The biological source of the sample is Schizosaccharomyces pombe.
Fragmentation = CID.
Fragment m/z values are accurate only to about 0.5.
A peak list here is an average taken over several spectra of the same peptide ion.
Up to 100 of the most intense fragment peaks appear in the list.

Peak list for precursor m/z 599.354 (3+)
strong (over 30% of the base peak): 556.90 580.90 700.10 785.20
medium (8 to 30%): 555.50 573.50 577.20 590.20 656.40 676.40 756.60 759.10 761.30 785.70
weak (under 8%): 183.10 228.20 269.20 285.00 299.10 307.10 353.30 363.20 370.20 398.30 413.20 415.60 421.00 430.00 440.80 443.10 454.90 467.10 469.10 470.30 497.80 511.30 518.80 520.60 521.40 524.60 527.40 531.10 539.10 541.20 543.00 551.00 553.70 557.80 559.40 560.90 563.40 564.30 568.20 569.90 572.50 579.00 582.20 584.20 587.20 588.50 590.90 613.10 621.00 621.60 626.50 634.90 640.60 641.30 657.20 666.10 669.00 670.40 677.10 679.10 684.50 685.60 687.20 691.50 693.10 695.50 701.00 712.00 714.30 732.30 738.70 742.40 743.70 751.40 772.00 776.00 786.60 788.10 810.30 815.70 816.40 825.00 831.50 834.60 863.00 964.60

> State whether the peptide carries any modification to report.
No, nothing to report.

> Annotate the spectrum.
| m/z | ion |
|---|---|
| 684.50 | y6 |
| 555.50 | y10^2 |
| 656.40 | y12^2 +AM |
| 700.10 | y13^2 +S |
| 756.60 | y14^2 +I |
| 785.20 | y15^2 +G |
| 398.30 | b5 |
| 556.90 | b12^2 or y16^3 |
| 685.60 | y6 iso1 |

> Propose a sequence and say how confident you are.
#1 AGVGISAMGVLRPDLIVK 0.99

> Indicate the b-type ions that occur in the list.
b5.

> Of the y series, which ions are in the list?
y6, y10, y12, y13, y14 and y15.

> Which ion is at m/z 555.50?
m/z 555.50 corresponds to y10^2, i.e. the last 10 residues (GVLRPDLIVK), charge 2+.

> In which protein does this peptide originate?
V-type proton ATPase subunit c (vma3, P50515), residues 36 to 53.